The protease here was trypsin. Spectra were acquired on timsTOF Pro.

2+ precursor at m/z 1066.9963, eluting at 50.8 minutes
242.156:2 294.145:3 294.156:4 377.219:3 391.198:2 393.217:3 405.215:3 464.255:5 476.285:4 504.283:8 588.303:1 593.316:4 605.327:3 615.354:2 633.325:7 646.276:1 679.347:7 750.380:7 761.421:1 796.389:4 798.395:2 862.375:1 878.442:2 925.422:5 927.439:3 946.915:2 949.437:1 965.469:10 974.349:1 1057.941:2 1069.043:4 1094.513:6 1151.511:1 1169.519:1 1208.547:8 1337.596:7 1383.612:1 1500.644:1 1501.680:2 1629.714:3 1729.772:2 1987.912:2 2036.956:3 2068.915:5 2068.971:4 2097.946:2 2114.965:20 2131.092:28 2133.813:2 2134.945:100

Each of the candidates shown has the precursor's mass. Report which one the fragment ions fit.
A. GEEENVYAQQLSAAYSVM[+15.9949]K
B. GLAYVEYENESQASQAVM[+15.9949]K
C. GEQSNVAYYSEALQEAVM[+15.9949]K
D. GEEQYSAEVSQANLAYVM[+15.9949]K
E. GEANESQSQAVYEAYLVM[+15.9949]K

B, that is, GLAYVEYENESQASQAVM[+15.9949]K. b and y ions that find a matching peak: 2 for A, 18 for B, 3 for C, 2 for D and 2 for E.

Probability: 0.99
Marked peaks: 294.15 y2; 393.22 y3; 464.26 y4; 679.35 y6; 750.38 y7; 878.44 y8; 965.47 y9; 1094.51 y10; 1208.55 y11; 1337.60 y12; 1500.64 y13; 1629.71 y14; 405.22 b4; 504.28 b5; 633.33 b6; 796.39 b7; 925.42 b8; 1383.61 b12; 1151.51 b10-NH3; 377.22 a4; 476.29 a5; 605.33 a6